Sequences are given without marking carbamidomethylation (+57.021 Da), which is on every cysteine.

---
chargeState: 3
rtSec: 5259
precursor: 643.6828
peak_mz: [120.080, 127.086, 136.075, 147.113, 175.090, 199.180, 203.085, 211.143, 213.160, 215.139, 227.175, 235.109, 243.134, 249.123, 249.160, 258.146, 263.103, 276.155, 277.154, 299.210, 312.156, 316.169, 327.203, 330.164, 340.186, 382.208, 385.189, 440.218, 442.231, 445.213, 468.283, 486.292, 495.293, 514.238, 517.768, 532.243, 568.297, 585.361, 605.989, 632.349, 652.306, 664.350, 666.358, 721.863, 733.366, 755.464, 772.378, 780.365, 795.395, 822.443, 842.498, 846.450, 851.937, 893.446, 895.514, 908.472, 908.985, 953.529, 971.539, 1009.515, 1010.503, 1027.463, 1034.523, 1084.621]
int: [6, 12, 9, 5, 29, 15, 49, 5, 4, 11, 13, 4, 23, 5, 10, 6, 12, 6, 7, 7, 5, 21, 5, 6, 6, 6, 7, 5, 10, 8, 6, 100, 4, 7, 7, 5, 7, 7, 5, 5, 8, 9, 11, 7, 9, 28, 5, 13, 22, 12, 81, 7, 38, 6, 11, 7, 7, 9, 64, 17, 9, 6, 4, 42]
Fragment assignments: 666.358 y6, 822.443 y8, 1034.523 y10, 517.768 y10^2, 664.350 y12^2, 721.863 y13^2, 795.395 y14^2, 851.937 y15^2, 568.297 y15^3, 908.472 y16^2, 605.989 y16^3, 227.175 b2, 895.514 b7, 632.349 b11^2, 199.180 a2, 120.080 imm(F)
Best match: LLLFDRHPDGVASVSFR
Reliability: 99%
Modified residues: none; Chemical formula: C88H137N25O24; Calculated mass: 1928.0268 Da; Precursor error: -0.1 ppm; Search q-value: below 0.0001; From protein: 17S U2 SnRNP complex component HTATSF1 (HTATSF1, O43719); Protein's organism: Homo sapiens; Measured neutral mass: 1928.027 Da; Stretches of unproven order: R6-H7, P8-D9, G10-V11, A12-R17
Probably mixed in: AMLESIGVPLEK, 2+, precursor 643.85. Ions: 147.113 y1, 203.085 b2, 276.155 y2, 316.169 b3, 445.213 b4, 486.292 y4, 532.243 b5, 585.361 y5, 755.464 y7, 842.498 y8, 971.539 y9, 1084.621 y10

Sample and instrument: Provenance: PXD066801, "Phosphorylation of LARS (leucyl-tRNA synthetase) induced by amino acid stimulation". Biological source: Homo sapiens. Recorded for this sample: strain: HEK293T; material: cells; genotype: overexpression of FLAG-tagged LARS; extract: anti-FLAG affinity purification, in-gel digest of LARS band. Digestion was done with trypsin. MS used: Orbitrap Eclipse.